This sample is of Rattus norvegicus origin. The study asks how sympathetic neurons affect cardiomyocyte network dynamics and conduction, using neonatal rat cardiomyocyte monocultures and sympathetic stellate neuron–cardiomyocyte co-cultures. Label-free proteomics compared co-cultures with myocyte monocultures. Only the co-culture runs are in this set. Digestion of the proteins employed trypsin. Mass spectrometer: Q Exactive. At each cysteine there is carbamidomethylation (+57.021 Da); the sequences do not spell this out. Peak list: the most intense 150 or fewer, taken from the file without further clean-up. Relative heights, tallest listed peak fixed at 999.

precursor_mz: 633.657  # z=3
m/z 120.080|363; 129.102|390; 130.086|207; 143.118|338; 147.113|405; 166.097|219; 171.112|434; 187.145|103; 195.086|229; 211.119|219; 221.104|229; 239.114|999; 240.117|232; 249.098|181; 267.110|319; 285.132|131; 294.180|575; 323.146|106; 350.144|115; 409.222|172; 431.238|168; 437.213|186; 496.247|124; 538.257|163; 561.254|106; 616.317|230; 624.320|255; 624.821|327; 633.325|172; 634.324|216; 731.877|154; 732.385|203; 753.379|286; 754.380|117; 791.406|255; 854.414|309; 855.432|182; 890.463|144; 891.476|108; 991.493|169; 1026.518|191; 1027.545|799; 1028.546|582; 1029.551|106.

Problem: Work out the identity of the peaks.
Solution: 239.114 HT internal; 1027.545 b10-H2O; 1028.546 b10-H2O isotope; 294.180 y2; 171.112 b2; 147.113 y1; 129.102 y1-H2O; 120.080 imm(F); 143.118 a2; 624.821 y11^2+; 267.110 EH internal; 854.414 y7; 753.379 y6; 791.406 b8-H2O; 240.117 HT internal isotope; 616.317 y5; 221.104 HT-H2O internal; 211.119 HT-CO internal; 130.086 y1-NH3; 732.385 y13^2+ isotope; 437.213 b4; 249.098 EH-H2O internal; 991.493 y8; 431.238 y3; 538.257 b5; 731.877 y13^2+; 890.463 b9-H2O; 285.132 HF internal; 496.247 y8^2+; 754.380 y6 isotope; 323.146 HNA internal; 1029.551 b10-H2O 2nd isotope

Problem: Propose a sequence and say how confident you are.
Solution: VAEHTLGTVHTHNAHFK [99%]

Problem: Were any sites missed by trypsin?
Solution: None present.

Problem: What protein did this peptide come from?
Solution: Amine oxidase [copper-containing] 3 (Aoc3, O08590), residues 511 to 527 (other genes whose proteins hold it: 1).

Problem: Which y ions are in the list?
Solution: y1, y2, y3, y5, y6, y7, y8, y11 and y13.

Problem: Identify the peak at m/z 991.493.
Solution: The peak at m/z 991.493 is y8: the last 8 residues (HTHNAHFK), charge 1+.